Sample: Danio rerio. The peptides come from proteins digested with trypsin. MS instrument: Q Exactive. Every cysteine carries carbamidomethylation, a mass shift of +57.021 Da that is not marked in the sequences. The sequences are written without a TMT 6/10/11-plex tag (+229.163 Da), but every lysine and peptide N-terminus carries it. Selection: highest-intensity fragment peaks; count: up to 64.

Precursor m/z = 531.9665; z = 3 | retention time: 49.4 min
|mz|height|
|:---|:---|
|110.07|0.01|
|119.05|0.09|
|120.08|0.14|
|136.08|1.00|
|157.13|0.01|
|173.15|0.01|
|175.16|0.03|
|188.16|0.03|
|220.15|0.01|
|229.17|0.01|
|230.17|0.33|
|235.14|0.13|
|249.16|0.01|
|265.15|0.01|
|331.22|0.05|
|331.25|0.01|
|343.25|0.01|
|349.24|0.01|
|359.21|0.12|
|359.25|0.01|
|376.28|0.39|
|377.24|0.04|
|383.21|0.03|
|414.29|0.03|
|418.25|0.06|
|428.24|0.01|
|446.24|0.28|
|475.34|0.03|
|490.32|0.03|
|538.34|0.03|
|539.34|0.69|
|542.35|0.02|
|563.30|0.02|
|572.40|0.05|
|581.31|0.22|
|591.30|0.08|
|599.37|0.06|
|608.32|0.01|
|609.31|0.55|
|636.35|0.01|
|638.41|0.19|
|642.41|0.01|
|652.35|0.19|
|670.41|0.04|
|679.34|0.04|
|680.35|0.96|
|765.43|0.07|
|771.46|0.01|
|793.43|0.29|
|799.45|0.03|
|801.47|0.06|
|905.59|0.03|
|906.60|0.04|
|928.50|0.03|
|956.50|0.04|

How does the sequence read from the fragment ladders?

The precursor ion (m/z 531.9665, charge 3+) has a neutral mass of 1592.878 Da.

With water plus a proton (19.018) as the starting point, the y ladder from the C-terminus reads:
y1 376.28: +357.26 = K(+229.16)
y2 539.34: +163.06 = Y
y3 638.41: +99.07 = V
y4 801.47: +163.06 = Y
Going from the last y ion to the whole peptide (MH+): 792.41 = residues not identified by this step

From the N-terminus, the b series, with one proton (1.007) as its origin:
b1 359.21: +358.20 = E with the terminal +229.16
b2 446.24: +87.03 = S
b3 609.31: +163.07 = Y
b4 680.35: +71.04 = A
b5 793.43: +113.08 = L/I
b6 956.50: +163.07 = Y
Between the last b ion and the whole peptide (MH+ - H2O): 619.37 = residues not identified by this step

Record: peptide ESYAIYVYK, matched; mass 1592.886 Da, calculated. The masses do not tell L from I, so that choice is not read from the ladders.

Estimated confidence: 99%
Interpreted peaks: 136.08: imm. Y | 230.17: tag ion | 331.22: a(1) | 359.21: b(1) | 359.25: y(1)-NH3 | 376.28: y(1) | 418.25: a(2) | 428.24: b(2)-H2O | 446.24: b(2) | 539.34: y(2) | 581.31: a(3) | 591.30: b(3)-H2O | 609.31: b(3) | 638.41: y(3) | 652.35: a(4) | 680.35: b(4) | 765.43: a(5) | 793.43: b(5) | 801.47: y(4) | 928.50: a(6) | 956.50: b(6)